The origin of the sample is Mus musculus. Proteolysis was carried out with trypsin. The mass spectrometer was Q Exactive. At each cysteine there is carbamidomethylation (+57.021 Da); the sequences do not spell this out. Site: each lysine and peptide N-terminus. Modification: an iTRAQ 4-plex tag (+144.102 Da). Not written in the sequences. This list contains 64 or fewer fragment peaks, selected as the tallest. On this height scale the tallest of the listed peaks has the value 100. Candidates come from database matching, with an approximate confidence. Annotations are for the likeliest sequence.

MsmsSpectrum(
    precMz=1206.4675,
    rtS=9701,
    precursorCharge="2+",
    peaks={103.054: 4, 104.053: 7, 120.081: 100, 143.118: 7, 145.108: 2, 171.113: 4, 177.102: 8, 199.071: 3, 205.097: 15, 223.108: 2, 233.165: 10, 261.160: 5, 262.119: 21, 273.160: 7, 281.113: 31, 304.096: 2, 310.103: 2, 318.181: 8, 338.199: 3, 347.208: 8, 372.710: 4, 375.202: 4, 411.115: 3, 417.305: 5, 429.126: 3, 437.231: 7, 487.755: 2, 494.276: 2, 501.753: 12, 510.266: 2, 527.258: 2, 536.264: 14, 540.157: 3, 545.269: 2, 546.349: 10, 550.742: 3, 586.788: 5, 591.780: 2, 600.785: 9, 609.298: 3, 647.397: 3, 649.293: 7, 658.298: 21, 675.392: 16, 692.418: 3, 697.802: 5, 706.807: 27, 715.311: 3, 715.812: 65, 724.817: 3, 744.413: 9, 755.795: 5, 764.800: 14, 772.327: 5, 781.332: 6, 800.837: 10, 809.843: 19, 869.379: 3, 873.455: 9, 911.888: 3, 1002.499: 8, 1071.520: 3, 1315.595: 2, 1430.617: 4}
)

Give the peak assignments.
y2+ = 281.113 | b1+ = 417.305 | b2+ = 546.349 | b3+ = 675.392 | b4-H3PO4+ = 744.413 | b5-H3PO4+ = 873.455 | b6-H3PO4+ = 1002.499 | b10-H3PO4++ = 764.800 | a3+ = 647.397 | int. GFG = 262.119 | int. DMG = 304.096 | int. FGL = 318.181 | int. GFGL = 375.202 | M immonium = 104.053 | F immonium = 120.081 | intact tag = 145.108

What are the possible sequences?
KEES(+79.97)EES(+79.97)EDDMGFGLFD (confidence 90%)

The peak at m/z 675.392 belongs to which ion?
The ion b3+ gives the peak at m/z 675.392; it corresponds to the first 3 residues (KEE), charge 1+.

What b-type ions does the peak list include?
b1, b2 and b3.